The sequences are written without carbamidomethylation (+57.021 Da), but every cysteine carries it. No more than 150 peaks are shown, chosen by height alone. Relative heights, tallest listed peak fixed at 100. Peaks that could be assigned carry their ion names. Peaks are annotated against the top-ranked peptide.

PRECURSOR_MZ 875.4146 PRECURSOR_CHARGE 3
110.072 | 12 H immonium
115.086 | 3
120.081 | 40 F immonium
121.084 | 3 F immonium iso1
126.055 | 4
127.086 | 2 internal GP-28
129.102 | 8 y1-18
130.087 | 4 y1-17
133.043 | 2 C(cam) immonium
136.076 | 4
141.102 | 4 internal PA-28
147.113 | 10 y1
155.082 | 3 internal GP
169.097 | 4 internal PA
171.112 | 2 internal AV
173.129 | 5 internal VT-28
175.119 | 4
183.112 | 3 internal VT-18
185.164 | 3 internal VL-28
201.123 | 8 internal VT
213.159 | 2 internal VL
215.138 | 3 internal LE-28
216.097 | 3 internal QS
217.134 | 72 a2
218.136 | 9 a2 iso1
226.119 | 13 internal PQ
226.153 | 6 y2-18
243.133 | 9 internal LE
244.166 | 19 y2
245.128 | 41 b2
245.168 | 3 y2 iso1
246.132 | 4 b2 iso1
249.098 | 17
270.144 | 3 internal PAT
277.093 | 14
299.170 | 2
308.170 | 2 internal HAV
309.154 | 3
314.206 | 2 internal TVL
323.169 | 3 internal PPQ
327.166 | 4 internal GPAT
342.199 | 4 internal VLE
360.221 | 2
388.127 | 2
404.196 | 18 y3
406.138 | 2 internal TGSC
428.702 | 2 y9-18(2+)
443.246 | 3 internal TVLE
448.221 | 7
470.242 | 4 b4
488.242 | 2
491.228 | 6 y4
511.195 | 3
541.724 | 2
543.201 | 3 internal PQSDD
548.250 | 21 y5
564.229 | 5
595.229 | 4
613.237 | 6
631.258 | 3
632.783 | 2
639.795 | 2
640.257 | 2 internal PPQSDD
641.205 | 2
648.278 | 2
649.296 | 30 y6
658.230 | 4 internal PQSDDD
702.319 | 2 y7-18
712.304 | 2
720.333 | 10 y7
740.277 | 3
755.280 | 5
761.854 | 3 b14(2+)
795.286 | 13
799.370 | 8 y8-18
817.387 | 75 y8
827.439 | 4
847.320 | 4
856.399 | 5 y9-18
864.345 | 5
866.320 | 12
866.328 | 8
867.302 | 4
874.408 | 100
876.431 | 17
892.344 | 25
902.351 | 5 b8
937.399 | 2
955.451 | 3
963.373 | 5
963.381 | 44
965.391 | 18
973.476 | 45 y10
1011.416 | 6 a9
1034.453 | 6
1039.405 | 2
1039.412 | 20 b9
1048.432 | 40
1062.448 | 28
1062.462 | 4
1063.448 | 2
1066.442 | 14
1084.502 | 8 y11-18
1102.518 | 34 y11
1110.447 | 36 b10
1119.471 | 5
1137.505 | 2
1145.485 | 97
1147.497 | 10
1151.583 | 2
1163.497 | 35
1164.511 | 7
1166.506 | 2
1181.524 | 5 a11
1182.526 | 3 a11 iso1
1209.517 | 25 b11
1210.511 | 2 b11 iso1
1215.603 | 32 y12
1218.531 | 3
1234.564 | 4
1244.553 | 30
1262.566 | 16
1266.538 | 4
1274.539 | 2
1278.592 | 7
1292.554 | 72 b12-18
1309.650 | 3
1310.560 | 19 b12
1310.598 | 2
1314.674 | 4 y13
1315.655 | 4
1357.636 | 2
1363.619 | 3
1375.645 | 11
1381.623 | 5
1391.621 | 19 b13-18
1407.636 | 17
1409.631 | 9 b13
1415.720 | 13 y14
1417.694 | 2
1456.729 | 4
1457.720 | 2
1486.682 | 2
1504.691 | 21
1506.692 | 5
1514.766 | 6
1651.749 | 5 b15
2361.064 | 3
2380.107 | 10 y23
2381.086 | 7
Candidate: FPPQSDDDHAVTVLEVGPATGSCPK (confidence 99%)
Monoisotopic mass: 2623.2224 Da
Intensity explained: 53%
Backbone bonds with an ion: 18 of 24
Precursor neutral mass: 2623.222 Da

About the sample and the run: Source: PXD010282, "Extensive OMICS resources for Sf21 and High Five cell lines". Organisms in this study: Spodoptera frugiperda and Trichoplusia ni. Conditions of this sample: strain: Sf21; material: cells; extract: tryptic peptides, high pH reversed-phase prefractionated; method: MaxQuant Andromeda peak list, HCD FTMS. Proteins were subjected to digestion with trypsin. Multiply charged fragments may be listed at their singly charged m/z, since the data were charge-deconvoluted.